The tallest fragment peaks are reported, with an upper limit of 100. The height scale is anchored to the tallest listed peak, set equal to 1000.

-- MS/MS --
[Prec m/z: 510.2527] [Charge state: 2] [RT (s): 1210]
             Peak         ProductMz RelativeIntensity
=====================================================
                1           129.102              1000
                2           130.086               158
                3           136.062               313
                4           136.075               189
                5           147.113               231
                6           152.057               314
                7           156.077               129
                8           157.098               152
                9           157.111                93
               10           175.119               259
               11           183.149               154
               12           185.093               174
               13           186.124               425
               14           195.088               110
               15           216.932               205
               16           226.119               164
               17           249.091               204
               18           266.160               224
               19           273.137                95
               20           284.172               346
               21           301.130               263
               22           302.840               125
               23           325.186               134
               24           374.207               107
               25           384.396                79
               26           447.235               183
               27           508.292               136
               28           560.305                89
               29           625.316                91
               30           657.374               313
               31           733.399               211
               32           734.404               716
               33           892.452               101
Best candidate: M[Oxidation]TNPLYHK
Posterior probability: 99%
Could also be: none
Molecular formula: C45H70N12O13S
Error: +0.2 ppm
Intensity explained: 44%
Backbone bonds with an ion: 5 of 7
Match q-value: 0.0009
Protein: Aspartate carbamoyltransferase catalytic subunit (pyrB, B4F2M2)
Position in protein: 1-8
Observed mass: 1018.491 Da
Residues the ladder does not order: M1-T2, P4-L5
Interpreted peaks: y1-H2O (129.10) | y1-NH3 (130.09) | imm(Y) (136.08) | y1 (147.11) | b2-CH4SO (185.09) | b2 (249.09) | y2-H2O (266.16) | y2 (284.17) | internal-NPL (325.19) | internal-PLY (374.21) | y3 (447.24) | y5 (657.37)

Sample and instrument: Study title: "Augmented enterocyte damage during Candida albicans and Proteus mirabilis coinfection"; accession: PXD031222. Species listed for the study: Candida albicans and Proteus mirabilis HI4320. Recorded for this sample: strain: HI4320; medium: KBM cell culture medium; treatment: none (unconditioned medium); time: 5 h. Peptides were produced with trypsin as the protease. Mass spectrometer: Q Exactive HF.